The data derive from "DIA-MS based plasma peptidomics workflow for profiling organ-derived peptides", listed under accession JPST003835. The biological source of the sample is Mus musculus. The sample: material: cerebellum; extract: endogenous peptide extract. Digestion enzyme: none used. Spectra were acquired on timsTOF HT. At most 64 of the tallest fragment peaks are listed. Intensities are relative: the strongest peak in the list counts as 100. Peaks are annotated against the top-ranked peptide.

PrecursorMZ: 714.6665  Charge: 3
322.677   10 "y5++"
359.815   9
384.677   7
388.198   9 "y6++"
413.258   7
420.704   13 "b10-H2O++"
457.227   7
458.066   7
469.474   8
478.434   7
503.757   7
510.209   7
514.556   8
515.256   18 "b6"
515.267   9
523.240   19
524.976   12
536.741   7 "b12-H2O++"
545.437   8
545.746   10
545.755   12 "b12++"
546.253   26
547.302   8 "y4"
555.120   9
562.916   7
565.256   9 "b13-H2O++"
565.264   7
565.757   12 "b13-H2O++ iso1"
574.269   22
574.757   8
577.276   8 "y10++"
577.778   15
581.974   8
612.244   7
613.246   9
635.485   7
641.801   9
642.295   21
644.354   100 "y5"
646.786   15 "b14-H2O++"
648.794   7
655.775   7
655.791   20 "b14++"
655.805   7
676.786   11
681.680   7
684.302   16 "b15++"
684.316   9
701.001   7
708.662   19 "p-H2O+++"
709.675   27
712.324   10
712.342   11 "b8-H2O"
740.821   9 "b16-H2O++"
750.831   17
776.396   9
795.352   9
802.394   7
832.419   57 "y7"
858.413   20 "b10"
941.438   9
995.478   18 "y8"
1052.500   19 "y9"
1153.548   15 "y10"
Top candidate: GSNKGASQAGMTGYGMPRQIM, 90%
Chemical formula: C87H144N28O29S3
Precursor mass error: -1.8 ppm
Cleavages seen: 9 of 20
Observed mass: 2140.978 Da
Order not shown by the fragments: G1-A6, S7-G10, R18-M21